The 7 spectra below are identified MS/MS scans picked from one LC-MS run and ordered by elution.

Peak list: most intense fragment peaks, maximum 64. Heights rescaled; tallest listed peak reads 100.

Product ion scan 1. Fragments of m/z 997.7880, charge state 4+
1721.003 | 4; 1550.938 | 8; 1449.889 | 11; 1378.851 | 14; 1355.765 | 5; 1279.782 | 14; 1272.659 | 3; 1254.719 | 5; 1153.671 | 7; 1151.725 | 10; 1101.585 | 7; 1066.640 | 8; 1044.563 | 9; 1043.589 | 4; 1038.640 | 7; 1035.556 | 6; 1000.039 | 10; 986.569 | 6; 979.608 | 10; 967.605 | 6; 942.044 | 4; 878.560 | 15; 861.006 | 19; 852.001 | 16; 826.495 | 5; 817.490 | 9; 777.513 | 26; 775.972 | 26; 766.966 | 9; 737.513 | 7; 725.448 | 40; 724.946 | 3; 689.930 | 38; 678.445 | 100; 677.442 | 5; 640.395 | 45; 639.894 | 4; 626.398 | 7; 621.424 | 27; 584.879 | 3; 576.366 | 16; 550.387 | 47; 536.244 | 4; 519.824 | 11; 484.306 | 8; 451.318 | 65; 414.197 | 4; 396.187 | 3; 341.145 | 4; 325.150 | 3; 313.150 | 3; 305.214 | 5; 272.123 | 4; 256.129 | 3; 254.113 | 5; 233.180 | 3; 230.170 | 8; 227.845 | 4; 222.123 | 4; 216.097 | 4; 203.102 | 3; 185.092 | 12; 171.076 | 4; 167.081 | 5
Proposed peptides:
- [TMTpro]-K[TMTpro]TEALQVATTS[Phospho]PTANTTGTATTSSTTVGAVK[TMTpro], probable, 90%
- [TMTpro]-K[TMTpro]TEALQVATT[Phospho]SPTANTTGTATTSSTTVGAVK[TMTpro], unlikely, 10%
Too few site-determining ions to place the modification firmly.
Modifications: a TMTpro tag on the N-terminus, a TMTpro tag on K1, phosphorylation on S11 and a TMTpro tag on K31; Formula: C148[13C]21H291N38[15N]6O62P; Protein match: Glutamine and serine-rich protein 1 (QSER1, Q2KHR3); Residues: 1262-1292; Order taken from the database: T2-E3, S11-A14, T16-A20
Peaks accounted for (first sequence): 678.45 -> y4+; 451.32 -> y1+; 550.39 -> y2+; 640.40 -> b6++; 725.45 -> b8++; 689.93 -> b7++; 621.42 -> y3+; 775.97 -> b9++; 777.51 -> y5+; 861.01 -> b11-H3PO4++; 576.37 -> b5++; 878.56 -> y6+; 1378.85 -> b7+; 1279.78 -> b6+; 185.09 -> TT-H2O internal; 519.82 -> b4++; 1449.89 -> b8+; 1000.04 -> b13-H2O++; 979.61 -> y7+; 1151.73 -> b5+; 766.97 -> b9-H2O++; 817.49 -> b10-H2O++; 1044.56 -> b14++; 1550.94 -> b9+; 484.31 -> b3++; 1066.64 -> y8+; 1153.67 -> y9+; 1038.64 -> b4+; 737.51 -> b1+; 1101.59 -> b15++; 1035.56 -> b14-H2O++; 967.61 -> b3+; 826.50 -> b10++; 1355.77 -> y11+; 1254.72 -> y10+; 305.21 -> whole tag; 216.10 -> NT internal; 1721.00 -> b11-H3PO4+; 203.10 -> TT internal; 1272.66 -> b19-H2O++

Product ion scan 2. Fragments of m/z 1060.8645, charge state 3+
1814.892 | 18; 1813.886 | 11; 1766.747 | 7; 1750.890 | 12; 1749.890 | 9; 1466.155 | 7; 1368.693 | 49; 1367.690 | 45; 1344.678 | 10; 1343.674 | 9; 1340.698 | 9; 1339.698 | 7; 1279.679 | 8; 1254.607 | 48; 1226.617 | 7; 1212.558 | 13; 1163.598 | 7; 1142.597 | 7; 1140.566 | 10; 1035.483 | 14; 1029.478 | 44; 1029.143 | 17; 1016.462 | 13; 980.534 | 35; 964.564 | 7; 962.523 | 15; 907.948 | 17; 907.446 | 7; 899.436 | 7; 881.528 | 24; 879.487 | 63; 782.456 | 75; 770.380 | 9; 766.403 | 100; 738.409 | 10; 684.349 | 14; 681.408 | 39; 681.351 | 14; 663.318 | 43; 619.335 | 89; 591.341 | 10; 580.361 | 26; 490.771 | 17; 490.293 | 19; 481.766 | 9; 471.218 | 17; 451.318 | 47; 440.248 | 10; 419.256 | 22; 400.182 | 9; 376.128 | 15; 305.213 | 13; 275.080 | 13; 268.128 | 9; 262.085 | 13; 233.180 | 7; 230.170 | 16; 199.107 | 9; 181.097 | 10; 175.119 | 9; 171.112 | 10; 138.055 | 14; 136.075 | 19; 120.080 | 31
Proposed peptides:
- [TMTpro]-NAEFLTC[Carbamidomethyl]NIPTSNASNNM[Oxidation]VTTEK[TMTpro], confident, 99%
Modifications: a TMTpro tag on the N-terminus, carbamidomethylation on C7, oxidation on M18 and a TMTpro tag on K23; Formula: C121[13C]14H220N32[15N]4O47S2; Protein match: Double-stranded RNA-specific adenosine deaminase (ADAR, P55265); Residues: 386-408; Order taken from the database: P10-A14, S15-N16, N17-M18
Peaks accounted for: 766.40 -> b4+; 619.34 -> b3+; 782.46 -> y4+; 879.49 -> b5+; 1368.69 -> b9+ isotope; 1254.61 -> b8+; 451.32 -> y1+; 1367.69 -> b9+; 681.41 -> y3+; 980.53 -> b6+; 120.08 -> immonium F; 580.36 -> y2+; 881.53 -> y5+; 419.26 -> b1+; 490.29 -> b2+; 1814.89 -> y14+ isotope; 471.22 -> PTSNA internal; 962.52 -> b6-H2O+; 376.13 -> TC[Carbamidomethyl]N internal; 275.08 -> C[Carbamidomethyl]N internal; 305.21 -> whole tag; 262.09 -> TC[Carbamidomethyl] internal; 1750.89 -> y14-CH4SO+ isotope; 1813.89 -> y14+; 591.34 -> a3+; 181.10 -> PT-H2O internal; 738.41 -> a4+; 1140.57 -> b7+; 171.11 -> PT-CO internal; 1344.68 -> y9+ isotope; 1749.89 -> y14-CH4SO+; 1340.70 -> a9+ isotope; 1343.67 -> y9+; 199.11 -> PT internal; 400.18 -> PTSN internal; 1279.68 -> y9-CH4SO+; 1226.62 -> a8+; 907.45 -> y14++; 1339.70 -> a9+; 1142.60 -> y7+; 964.56 -> y6-CH4SO+

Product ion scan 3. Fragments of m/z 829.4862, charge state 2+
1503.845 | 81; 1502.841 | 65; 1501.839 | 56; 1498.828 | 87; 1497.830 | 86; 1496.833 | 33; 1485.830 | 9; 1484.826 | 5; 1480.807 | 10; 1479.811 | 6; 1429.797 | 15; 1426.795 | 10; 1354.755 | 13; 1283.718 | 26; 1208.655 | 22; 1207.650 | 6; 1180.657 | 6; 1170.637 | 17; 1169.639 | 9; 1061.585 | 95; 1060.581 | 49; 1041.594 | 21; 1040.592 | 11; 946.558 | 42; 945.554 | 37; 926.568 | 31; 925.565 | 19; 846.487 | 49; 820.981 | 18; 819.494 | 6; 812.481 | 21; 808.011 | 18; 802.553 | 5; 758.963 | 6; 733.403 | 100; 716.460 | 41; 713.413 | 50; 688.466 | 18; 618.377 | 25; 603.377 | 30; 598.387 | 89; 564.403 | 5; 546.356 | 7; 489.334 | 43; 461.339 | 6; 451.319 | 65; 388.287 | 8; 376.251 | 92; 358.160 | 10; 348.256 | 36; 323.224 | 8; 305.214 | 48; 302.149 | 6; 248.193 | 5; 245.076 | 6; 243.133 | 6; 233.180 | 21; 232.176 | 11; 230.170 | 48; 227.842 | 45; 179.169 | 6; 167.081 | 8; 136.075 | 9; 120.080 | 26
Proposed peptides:
- [TMTpro]-ALEDLVDFK[TMTpro], confident, 99%
Modifications: a TMTpro tag on the N-terminus and a TMTpro tag on K9; Formula: C64[13C]14H126N12[15N]4O22; Protein match: Proliferation marker protein Ki-67 (MKI67, P46013); Residues: 2555-2563; Order taken from the database: none
Peaks accounted for: 733.40 -> b4+; 376.25 -> b1+; 598.39 -> y2+; 451.32 -> y1+; 713.41 -> y3+; 1060.58 -> b7+; 846.49 -> b5+; 305.21 -> whole tag; 489.33 -> b2+; 946.56 -> b6+ isotope; 945.55 -> b6+; 348.26 -> a1+; 120.08 -> immonium F; 618.38 -> b3+; 812.48 -> y4+; 925.57 -> y5+; 1040.59 -> y6+; 358.16 -> LED internal; 1169.64 -> y7+; 461.34 -> a2+; 243.13 -> LE internal; 1207.65 -> b8+; 245.08 -> ED internal

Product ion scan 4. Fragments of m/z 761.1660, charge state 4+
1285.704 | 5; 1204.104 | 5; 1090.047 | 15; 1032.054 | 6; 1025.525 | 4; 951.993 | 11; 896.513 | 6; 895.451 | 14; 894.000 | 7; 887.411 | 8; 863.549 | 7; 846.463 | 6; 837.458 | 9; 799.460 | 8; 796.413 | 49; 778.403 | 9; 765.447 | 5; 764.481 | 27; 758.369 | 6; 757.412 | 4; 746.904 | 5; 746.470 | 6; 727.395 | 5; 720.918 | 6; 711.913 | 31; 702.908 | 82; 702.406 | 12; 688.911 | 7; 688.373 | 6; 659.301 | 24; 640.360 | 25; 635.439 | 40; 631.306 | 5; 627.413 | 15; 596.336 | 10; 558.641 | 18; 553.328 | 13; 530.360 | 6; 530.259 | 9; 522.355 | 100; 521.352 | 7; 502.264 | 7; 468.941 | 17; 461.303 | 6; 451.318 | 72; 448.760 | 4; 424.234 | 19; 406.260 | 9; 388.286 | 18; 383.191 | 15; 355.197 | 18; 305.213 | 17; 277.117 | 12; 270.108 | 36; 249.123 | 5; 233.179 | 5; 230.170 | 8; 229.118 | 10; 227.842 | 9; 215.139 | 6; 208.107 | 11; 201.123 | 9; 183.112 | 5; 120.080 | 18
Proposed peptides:
- [TMTpro]-TFSSS[Phospho]PPK[TMTpro]PGDIFEVELAK[TMTpro], probable, 90%
- [TMTpro]-TFSS[Phospho]SPPK[TMTpro]PGDIFEVELAK[TMTpro], unlikely, 5%
Too few site-determining ions to place the modification firmly.
Modifications: a TMTpro tag on the N-terminus, phosphorylation on S5, a TMTpro tag on K8 and a TMTpro tag on K19; Formula: C118[13C]21H221N24[15N]6O42P; Protein match: Tyrosine-protein phosphatase non-receptor type 13 (PTPN13, Q12923); Residues: 1355-1373; Order taken from the database: S5-D11
Peaks accounted for (first sequence): 522.36 -> y2+; 451.32 -> y1+; 796.41 -> b5-H3PO4+; 635.44 -> y3+; 270.11 -> PGD internal; 711.91 -> b8-H3PO4++; 764.48 -> y4+; 640.36 -> b3+; 659.30 -> PGDIFE internal; 120.08 -> immonium F; 305.21 -> whole tag; 1090.05 -> b14++; 383.19 -> PGDI internal; 627.41 -> PPK[TMTpro] internal; 895.45 -> b11++; 553.33 -> b2+; 702.41 -> K[TMTpro]PGD internal; 277.12 -> FE internal; 951.99 -> b12++; 229.12 -> DI internal; 530.26 -> PGDIF internal; 406.26 -> b1+; 201.12 -> DI-CO internal; 799.46 -> PK[TMTpro]PGD internal; 863.55 -> y5+; 530.36 -> PK[TMTpro] internal; 846.46 -> b11-H3PO4++; 746.47 -> y4-H2O+; 896.51 -> PPK[TMTpro]PGD internal; 727.40 -> b4+; 1204.10 -> b16++; 249.12 -> FE-CO internal; 1025.53 -> b13++

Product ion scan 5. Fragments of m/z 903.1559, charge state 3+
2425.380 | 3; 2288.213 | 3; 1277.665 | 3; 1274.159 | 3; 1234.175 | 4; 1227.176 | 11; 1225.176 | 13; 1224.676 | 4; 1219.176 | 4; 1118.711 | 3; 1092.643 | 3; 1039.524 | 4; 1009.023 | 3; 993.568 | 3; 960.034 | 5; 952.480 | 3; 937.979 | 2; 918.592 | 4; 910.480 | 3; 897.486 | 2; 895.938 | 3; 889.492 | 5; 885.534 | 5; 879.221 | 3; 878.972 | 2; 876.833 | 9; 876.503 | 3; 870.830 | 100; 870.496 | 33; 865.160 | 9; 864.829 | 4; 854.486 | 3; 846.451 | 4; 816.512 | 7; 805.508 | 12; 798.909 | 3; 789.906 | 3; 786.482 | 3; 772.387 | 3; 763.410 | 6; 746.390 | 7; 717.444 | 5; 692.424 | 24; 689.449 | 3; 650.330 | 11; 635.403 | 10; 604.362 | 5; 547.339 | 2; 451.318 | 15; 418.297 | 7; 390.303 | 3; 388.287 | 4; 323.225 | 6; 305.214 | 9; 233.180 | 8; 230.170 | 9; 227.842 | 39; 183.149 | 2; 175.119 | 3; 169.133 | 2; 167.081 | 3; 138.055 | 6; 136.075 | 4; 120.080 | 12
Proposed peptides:
- [TMTpro]-TEDLFENRLS[Phospho]SLIIGPSK[TMTpro], confident, 98%
Modifications: a TMTpro tag on the N-terminus, phosphorylation on S10 and a TMTpro tag on K18; Formula: C105[13C]14H198N25[15N]4O39P; Protein match: La-related protein 4B (LARP4B, Q92615); Residues: 546-563; Order taken from the database: T1-D3, N7-S10, S11-L12, P16-S17
Peaks accounted for: 870.50 -> precursor-H3PO4+++; 692.42 -> y4+; 451.32 -> y1+; 805.51 -> y5+; 120.08 -> immonium F; 650.33 -> b3+; 635.40 -> y3+; 305.21 -> whole tag; 746.39 -> b10-H3PO4++; 763.41 -> b4+; 846.45 -> b12-H3PO4++; 918.59 -> y6+; 1039.52 -> b6+; 910.48 -> b5+; 789.91 -> b11-H3PO4++; 1118.71 -> y8+; 897.49 -> precursor-NH3+++

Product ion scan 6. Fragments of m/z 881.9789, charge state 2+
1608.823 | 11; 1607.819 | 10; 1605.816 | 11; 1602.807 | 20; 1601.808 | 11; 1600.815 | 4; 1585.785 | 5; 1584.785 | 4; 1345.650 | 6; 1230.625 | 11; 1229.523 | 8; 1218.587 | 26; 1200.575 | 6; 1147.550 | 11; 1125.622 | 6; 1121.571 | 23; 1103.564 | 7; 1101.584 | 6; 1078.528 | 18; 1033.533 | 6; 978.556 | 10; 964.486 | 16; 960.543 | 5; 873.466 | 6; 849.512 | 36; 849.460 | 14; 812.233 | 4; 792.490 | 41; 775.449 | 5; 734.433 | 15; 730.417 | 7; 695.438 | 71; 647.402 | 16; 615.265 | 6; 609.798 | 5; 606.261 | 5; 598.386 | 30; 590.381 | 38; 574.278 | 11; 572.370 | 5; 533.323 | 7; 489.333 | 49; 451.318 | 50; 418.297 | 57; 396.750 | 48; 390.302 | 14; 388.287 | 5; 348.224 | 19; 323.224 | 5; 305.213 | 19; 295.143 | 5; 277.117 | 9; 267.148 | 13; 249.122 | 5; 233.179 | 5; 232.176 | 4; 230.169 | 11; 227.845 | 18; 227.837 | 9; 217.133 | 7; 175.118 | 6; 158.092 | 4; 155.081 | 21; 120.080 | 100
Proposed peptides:
- [TMTpro]-LDELEELLTNNR, probable, 90%
Modifications: a TMTpro tag on the N-terminus; Formula: C69[13C]7H128N18[15N]2O27; Protein match: NADH dehydrogenase [ubiquinone] iron-sulfur protein 2, mitochondrial (NDUFS2, O75306); Residues: 255-266; Order taken from the database: L7-N11
Peaks accounted for: 418.30 -> b1+; 305.21 -> whole tag; 390.30 -> a1+; 1230.63 -> y10+; 533.32 -> b2+; 730.42 -> y6+; 873.47 -> precursor-NH3++; 175.12 -> y1+; 1033.53 -> b6+; 1345.65 -> y11+; 1101.58 -> y9+; 775.45 -> b4+; 158.09 -> y1-NH3+

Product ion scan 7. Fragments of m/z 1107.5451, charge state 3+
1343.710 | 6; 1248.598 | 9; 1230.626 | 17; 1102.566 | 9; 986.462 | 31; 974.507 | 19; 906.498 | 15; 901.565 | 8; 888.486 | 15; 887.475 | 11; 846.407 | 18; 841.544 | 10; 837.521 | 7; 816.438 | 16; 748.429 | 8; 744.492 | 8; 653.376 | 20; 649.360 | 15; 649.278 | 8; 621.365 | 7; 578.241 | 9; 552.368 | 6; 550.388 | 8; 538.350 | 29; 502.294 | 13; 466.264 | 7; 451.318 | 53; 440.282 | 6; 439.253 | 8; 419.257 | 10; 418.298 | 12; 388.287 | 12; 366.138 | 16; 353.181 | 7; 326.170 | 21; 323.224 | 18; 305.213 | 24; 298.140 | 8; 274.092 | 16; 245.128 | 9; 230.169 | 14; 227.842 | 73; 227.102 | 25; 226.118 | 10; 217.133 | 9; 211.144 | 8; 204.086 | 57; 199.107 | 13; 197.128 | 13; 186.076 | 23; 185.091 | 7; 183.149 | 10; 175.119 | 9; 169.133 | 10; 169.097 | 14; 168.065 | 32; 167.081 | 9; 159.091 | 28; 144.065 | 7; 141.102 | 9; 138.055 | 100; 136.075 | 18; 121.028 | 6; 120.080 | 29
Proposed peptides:
- [TMTpro]-NT[Phospho]FVGTPFWM[Oxidation]APEVIQQSAYDSK[TMTpro], confident, 99%
Modifications: a TMTpro tag on the N-terminus, phosphorylation on T2, oxidation on M10 and a TMTpro tag on K23; Formula: C136[13C]14H225N30[15N]4O46PS; Protein match: Serine/threonine-protein kinase 26 (STK26, Q9P289); Residues: 177-199; Order taken from the database: T2-V4, G5-F8, W9-V14
Peaks accounted for: 451.32 -> y1+; 986.46 -> b6-H2O+; 538.35 -> y2+; 120.08 -> immonium F; 159.09 -> immonium W; 305.21 -> whole tag; 326.17 -> PEV internal; 653.38 -> y3+; 974.51 -> y6+; 846.41 -> b4+; 136.08 -> immonium Y; 1230.63 -> y8+; 816.44 -> y4+; 649.36 -> b3-H3PO4+; 906.50 -> b6-H3PO4+; 502.29 -> b2-H3PO4+; 887.48 -> y5+; 419.26 -> b1+; 1248.60 -> b8+; 578.24 -> PFWM[Oxidation] internal; 1102.57 -> y7+; 439.25 -> PEVI internal; 748.43 -> b4-H3PO4+; 649.28 -> PFWM[Oxidation]A internal; 298.14 -> APE internal; 1343.71 -> y9+

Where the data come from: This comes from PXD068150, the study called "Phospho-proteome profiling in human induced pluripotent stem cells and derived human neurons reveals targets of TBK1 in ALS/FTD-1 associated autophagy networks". Source species: Homo sapiens. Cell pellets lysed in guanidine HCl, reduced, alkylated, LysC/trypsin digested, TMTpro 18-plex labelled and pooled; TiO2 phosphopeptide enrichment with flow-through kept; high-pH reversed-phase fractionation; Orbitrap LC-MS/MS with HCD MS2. The sample: method: TMTpro 18-plex, Orbitrap HCD MS2. The sample was digested using trypsin. Fragmentation method: HCD.